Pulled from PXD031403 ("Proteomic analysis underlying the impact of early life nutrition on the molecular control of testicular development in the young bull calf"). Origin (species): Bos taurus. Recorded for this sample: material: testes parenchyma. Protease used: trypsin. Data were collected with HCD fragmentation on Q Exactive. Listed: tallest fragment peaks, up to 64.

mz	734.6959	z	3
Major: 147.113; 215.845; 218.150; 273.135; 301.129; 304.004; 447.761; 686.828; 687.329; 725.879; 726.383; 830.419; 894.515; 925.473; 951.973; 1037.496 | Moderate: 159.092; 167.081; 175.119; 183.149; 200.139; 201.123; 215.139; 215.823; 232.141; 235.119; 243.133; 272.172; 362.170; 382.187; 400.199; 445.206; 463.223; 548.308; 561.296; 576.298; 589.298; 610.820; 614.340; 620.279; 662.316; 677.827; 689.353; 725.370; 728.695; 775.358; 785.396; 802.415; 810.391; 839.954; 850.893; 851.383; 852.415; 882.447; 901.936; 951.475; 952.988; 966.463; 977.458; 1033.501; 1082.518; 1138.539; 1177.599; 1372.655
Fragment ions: 147.113 = y1 +K | 218.150 = y2 +A | 1037.496 = y8 | 1138.539 = y9 +T | 1372.655 = y11 +PH | 686.828 = y11 2+ | 901.936 = y15 2+ | 951.475 = y16 2+ +V | 301.129 = b2 +HY | 400.199 = b3 +V | 620.279 = b5 +YG | 830.419 = b7 +PI | 200.139 = y2-H2O | 201.123 = y2-NH3 | 677.827 = y11-H2O 2+ | 382.187 = b3-H2O | 273.135 = a2 | 728.695 = parent-H2O 3+ | 159.092 = immonium W | 687.329 = y11 2+ isotope | 951.973 = y16 2+ isotope
Top hit: HYVYGPIPHTFEEEWVAK, good
Molecular formula: C106H144N24O28
Calculated monoisotopic mass: 2201.0582 Da
Mass error: +3.5 ppm
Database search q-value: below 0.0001
Species: Bos taurus
Residues the ladder does not order: H1-Y2, Y4-G5, P6-I7, P8-H9, F11-V16